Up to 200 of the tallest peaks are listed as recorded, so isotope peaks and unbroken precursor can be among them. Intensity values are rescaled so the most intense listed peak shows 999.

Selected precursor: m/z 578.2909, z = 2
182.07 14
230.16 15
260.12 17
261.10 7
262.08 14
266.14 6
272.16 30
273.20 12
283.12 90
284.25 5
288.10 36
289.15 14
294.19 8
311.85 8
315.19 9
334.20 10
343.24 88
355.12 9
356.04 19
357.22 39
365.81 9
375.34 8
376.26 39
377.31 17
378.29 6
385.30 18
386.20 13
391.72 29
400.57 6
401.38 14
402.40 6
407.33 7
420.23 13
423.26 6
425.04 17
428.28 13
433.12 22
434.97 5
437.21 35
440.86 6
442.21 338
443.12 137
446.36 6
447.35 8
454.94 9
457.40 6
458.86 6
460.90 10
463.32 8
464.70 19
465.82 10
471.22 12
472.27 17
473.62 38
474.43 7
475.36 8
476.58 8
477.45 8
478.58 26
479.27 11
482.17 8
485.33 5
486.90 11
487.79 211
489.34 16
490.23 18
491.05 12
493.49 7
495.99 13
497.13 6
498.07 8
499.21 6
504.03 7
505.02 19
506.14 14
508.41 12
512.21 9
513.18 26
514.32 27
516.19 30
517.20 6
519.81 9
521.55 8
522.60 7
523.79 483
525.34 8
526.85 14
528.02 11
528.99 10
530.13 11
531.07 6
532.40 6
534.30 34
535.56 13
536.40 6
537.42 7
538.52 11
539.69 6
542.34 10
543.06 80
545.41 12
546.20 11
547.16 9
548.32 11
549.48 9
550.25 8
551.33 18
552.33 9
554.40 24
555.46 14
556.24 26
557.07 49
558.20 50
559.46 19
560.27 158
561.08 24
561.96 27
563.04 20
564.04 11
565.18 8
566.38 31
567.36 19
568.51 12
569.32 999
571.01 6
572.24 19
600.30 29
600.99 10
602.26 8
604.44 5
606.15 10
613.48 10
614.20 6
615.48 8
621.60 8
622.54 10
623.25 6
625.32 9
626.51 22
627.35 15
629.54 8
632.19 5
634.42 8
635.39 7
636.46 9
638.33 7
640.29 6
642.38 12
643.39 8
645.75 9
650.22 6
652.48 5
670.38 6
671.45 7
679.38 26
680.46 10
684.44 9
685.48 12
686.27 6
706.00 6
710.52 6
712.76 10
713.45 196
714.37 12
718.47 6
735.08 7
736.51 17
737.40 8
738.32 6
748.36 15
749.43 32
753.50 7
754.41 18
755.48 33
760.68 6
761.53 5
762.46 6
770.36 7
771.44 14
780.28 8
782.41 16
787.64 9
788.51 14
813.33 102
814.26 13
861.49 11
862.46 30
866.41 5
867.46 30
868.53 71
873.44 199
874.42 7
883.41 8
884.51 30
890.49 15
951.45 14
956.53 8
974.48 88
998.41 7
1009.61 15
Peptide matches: {"(tmt)-LPC(cam)IC(cam)TY": "95%"}
Mods: a TMT 6/10/11-plex tag on the N-terminus, carbamidomethylation on C3 and carbamidomethylation on C5 | Theoretical neutral mass: 1154.5667 Da | Precursor mass error: +0.5 ppm | Backbone bonds with an ion: 5 of 6 | Taxon: Homo sapiens | Specificity: one end was not made by the enzyme
Ions assigned: y2 = 283.12; b1 = 343.24; y3 = 443.12; y4 = 556.24; precursor-H2O++ = 569.32; b3 = 600.30; b4 = 713.45; b4 iso1 = 714.37; y6 = 813.33; y6 iso1 = 814.26; b5 = 873.44; b5 iso1 = 874.42; b6 = 974.48

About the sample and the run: The sample was sourced from Homo sapiens. Sample conditions: run type: fraction series; strain: Jurkat; material: cells; health: T-cell acute lymphoblastic leukemia cell line; time: 4 hours; tmt channels: vehicle (DMSO) x3, ALV1 1 µM, ALV2 1 µM; fraction: 4. Cleavage enzyme: trypsin. Note that the data were acquired on Orbitrap Fusion Lumos with CID fragmentation. MS2 resolution: low (0.5 m/z tolerance).